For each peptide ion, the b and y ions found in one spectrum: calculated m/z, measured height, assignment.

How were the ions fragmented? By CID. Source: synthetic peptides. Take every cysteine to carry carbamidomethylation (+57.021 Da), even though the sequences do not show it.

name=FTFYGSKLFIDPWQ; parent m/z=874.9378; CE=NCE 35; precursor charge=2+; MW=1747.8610
#mass;INTENSITY;annotation
1204.640;999;b10
1319.667;647;b11
545.235;519;y4
430.208;342;y3
1091.556;250;b9
944.488;243;b8
805.388;165;y6
546.282;158;b9^2+
801.404;155;y13^2+
801.903;155;b13^2+
831.404;151;b7
1190.620;117;y10
658.320;106;y5
918.472;92;y7
1353.684;50;y11
333.156;50;y2
1133.599;47;y9
1046.567;44;y8
750.880;43;y12^2+
703.309;41;b6
1602.799;37;b13
559.255;32;b4
708.864;26;b12^2+
660.337;21;b11^2+
396.192;19;b3
616.277;18;b5
1416.720;17;b12
677.346;13;y11^2+
1500.752;10;y12
472.747;4;b8^2+
1601.800;3;y13
416.205;2;b7^2+
567.303;1;y9^2+
523.787;1;y8^2+
249.123;1;b2
$$$$

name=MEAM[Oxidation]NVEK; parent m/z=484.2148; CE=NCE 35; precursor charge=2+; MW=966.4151
#mass;INTENSITY;annotation
707.339;999;y6
836.382;284;y7
261.090;283;b2
636.302;92;y5
821.317;55;b7
276.155;43;y2
332.127;43;b3
692.274;33;b6
489.267;19;y4
354.173;16;y6^2+
147.113;14;y1
418.695;14;y7^2+
375.224;14;y3
593.206;7;b5
245.137;4;y4^2+
318.655;1;y5^2+
479.163;1;b4
$$$$

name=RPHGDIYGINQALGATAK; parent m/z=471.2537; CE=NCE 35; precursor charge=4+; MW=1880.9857
#mass;INTENSITY;annotation
441.558;999;b12^3+
560.340;519;y6
417.879;477;b11^3+
447.256;428;y5
661.834;380;b12^2+
626.315;301;b11^2+
448.242;224;b4
448.722;224;b8^2+
631.377;195;y7
505.264;180;b9^2+
562.286;128;b10^2+
437.243;66;y9^2+
280.674;62;y6^2+
254.161;49;b2
420.212;48;b7^2+
498.260;48;b14^3+
479.253;43;b13^3+
337.179;32;b9^3+
226.122;31;b6^3+
390.235;29;y4
759.436;27;y8
563.268;25;b5
316.192;24;y7^2+
380.222;22;y8^2+
521.939;21;b15^3+
522.296;21;y11^2+
319.198;15;y3
391.220;13;b3
543.618;13;y16^3+
338.680;13;b6^2+
746.394;10;y15^2+
746.886;10;b14^2+
896.437;9;b8
555.622;8;b16^3+
579.301;7;b17^3+
676.353;7;b6
147.113;6;y1
299.484;5;b8^3+
282.138;5;b5^2+
218.150;5;y2
493.785;4;y10^2+
224.132;4;y5^2+
224.624;4;b4^2+
660.370;3;y13^2+
873.479;3;y9
868.447;2;b17^2+
1009.521;2;b9
839.416;1;b7
832.929;1;b16^2+
718.376;1;b13^2+
196.114;1;b3^2+
188.428;1;b5^3+
$$$$

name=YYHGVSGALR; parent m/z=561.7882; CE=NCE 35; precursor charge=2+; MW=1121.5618
#mass;INTENSITY;annotation
398.725;999;y8^2+
659.383;430;y7
464.193;195;b3
503.294;127;y5
796.442;127;y8
602.362;76;y6
620.283;74;b5
480.257;65;y9^2+
416.262;42;y4
521.214;39;b4
707.315;24;b6
948.457;19;b9
327.134;13;b2
835.373;10;b8
175.119;8;y1
359.240;7;y3
764.336;7;b7
959.506;7;y9
288.203;5;y2
330.195;4;y7^2+
382.672;1;b7^2+
252.150;1;y5^2+
354.161;1;b6^2+
$$$$

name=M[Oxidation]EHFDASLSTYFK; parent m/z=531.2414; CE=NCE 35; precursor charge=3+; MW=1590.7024
#mass;INTENSITY;annotation
645.324;999;y5
834.309;277;b7
474.200;245;b8^2+
558.292;236;y4
758.408;179;y6
417.658;172;b7^2+
747.277;167;b6
517.716;162;b9^2+
379.708;147;y6^2+
457.245;135;y3
374.142;109;b6^2+
323.166;88;y5^2+
947.393;58;b8
414.144;57;b3
845.440;53;y7
423.224;52;y7^2+
338.623;47;b5^2+
723.306;47;b12^2+
676.240;41;b5
458.742;38;y8^2+
294.181;29;y2
649.772;25;b11^2+
568.240;14;b10^2+
916.477;14;y8
658.320;12;y11^2+
279.650;9;y4^2+
277.085;8;b2
229.126;7;y3^2+
561.213;6;b4
1034.425;3;b9
1135.472;2;b10
1031.504;2;y9
1298.536;1;b11
281.110;1;b4^2+
$$$$